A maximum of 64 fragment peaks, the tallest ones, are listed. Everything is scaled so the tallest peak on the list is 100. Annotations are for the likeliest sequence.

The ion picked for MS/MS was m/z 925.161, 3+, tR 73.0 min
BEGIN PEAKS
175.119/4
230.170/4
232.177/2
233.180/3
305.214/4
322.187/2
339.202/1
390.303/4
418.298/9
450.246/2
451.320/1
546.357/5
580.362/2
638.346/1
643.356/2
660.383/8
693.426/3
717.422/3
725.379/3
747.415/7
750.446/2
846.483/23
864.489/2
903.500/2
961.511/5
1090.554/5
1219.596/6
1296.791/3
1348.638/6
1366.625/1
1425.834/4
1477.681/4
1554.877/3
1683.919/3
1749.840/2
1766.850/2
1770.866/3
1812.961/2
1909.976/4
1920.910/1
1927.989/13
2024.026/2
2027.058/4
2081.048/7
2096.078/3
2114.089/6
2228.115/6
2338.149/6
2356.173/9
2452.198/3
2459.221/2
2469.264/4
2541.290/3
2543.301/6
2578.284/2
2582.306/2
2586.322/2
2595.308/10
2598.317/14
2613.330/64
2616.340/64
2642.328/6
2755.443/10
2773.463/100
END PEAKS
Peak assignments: y1 (175.119) | y2 (322.187) | y3 (450.246) | y5 (660.383) | y6 (747.415) | y7 (846.483) | y8 (961.511) | y9 (1090.554) | y10 (1219.596) | y11 (1348.638) | y12 (1477.681) | y13 (1909.976) | y14 (2024.026) | y15 (2081.048) | y16 (2228.115) | y17 (2356.173) | b1 (418.298) | b2 (546.357) | b3 (693.426) | b4 (750.446) | b5 (864.489) | b6 (1296.791) | b7 (1425.834) | b8 (1554.877) | b9 (1683.919) | b10 (1812.961) | b11 (1927.989) | b12 (2027.058) | b13 (2114.089) | y5-NH3 (643.356) | y17-H2O (2338.149) | b13-H2O (2096.078) | b17-NH3 (2582.306) | a1 (390.303) | p (2773.463) | internal PLQ (339.202) | intact tag (305.214)
What it could be:
1. (+304.21)-IQFGNK(+304.21)EEEEDVSPLQFR | 99%
Formula: C111[13C]14H195N27[15N]4O39; Calculated monoisotopic mass: 2772.4580 Da; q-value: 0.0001; Taxon: Rattus norvegicus; Residues the ladder does not order: P14-L15
Another precursor seems to contribute: (+304.21)-GFESPSDNSSAMLLQWHEK(+304.21)/3 at m/z 924.47, with y1 (451.320) | y2 (580.362) | b3 (638.346) | y3 (717.422) | b4 (725.379) | y4 (903.500)

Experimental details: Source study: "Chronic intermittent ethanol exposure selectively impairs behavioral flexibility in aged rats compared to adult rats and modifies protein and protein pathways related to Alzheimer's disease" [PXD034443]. The sample under study is from Rattus norvegicus. Peptides were produced with trypsin as the protease. What were the spectra measured on? Q Exactive HF.